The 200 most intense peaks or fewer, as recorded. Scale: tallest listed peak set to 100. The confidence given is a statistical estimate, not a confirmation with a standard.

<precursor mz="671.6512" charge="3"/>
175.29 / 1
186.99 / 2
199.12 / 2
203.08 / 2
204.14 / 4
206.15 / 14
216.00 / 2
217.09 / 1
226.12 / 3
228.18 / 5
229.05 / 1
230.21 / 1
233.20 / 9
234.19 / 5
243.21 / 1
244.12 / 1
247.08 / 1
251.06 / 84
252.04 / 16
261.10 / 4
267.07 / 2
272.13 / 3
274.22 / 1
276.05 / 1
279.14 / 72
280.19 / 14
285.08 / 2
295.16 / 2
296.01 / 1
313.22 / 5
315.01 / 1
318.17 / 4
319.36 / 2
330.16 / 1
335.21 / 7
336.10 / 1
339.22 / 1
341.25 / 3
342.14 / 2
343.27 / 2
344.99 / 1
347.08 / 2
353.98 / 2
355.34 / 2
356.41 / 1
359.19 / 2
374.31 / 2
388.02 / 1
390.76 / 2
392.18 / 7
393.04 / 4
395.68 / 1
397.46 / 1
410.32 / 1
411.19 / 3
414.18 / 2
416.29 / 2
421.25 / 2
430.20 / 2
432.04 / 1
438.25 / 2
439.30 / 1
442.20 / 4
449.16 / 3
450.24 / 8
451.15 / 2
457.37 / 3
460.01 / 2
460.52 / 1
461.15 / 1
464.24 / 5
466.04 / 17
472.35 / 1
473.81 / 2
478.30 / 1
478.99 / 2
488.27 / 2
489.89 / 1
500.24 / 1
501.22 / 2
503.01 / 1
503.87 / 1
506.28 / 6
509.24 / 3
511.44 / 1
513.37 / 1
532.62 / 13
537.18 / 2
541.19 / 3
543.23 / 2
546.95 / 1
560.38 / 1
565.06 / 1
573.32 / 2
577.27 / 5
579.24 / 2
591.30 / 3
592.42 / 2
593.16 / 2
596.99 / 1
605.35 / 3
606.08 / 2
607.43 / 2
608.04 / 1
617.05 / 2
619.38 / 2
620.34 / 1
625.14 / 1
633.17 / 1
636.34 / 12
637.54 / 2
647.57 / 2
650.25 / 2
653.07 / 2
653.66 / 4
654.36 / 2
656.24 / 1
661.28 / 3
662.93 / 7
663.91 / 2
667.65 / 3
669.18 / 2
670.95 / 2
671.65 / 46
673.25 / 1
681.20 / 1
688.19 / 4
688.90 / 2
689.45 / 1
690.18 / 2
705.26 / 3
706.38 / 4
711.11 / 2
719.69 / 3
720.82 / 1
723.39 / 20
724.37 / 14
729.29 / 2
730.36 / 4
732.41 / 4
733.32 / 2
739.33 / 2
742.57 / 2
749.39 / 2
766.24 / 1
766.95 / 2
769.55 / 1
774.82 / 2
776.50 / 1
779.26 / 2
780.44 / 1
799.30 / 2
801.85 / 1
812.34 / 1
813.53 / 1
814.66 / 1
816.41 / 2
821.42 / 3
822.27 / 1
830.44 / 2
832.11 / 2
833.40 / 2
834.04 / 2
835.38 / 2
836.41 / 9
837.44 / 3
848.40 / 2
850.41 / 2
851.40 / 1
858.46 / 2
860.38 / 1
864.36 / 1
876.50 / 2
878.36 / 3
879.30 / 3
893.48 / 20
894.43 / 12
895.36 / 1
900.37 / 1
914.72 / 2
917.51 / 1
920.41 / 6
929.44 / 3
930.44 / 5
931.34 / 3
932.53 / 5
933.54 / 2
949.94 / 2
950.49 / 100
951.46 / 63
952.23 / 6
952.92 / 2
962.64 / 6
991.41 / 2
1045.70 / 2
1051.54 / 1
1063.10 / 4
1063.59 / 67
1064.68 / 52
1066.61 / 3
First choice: QQDDGKMFIGGLSWDTSK 99%
Theoretical neutral mass: 2011.9309 Da
Precursor mass error: +0.4 ppm
Backbone bonds with an ion: 9 of 17
Species: Mus musculus
Order not shown by the fragments: Q1-D3, D4-F8, T16-K18
Matched peaks: 335.21 (y3), 450.24 (y4), 636.34 (y5), 723.39 (y6), 836.41 (y7), 893.48 (y8), 950.49 (y9), 1063.59 (y10), 821.42 (y15 2+), 706.38 (y6-NH3), 654.36 (b6-H2O), 532.62 (y10 2+ or b9 2+), 451.15 (y4 iso1), 837.44 (y7 iso1), 894.43 (y8 iso1), 951.46 (y9 iso1), 1064.68 (y10 iso1)

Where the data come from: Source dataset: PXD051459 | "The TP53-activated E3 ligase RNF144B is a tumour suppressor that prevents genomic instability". Sample origin: Mus musculus. Sample details: material: oncogene-expressing (E1A, HRas G12V) mouse embryonic fibroblasts; genotype: control shRNA (Renilla); medium: DMEM with 10% FBS. Peptides were produced with trypsin as the protease. Instrument: Orbitrap Eclipse; fragmentation: HCD. MS2 resolution: low (0.5 m/z tolerance).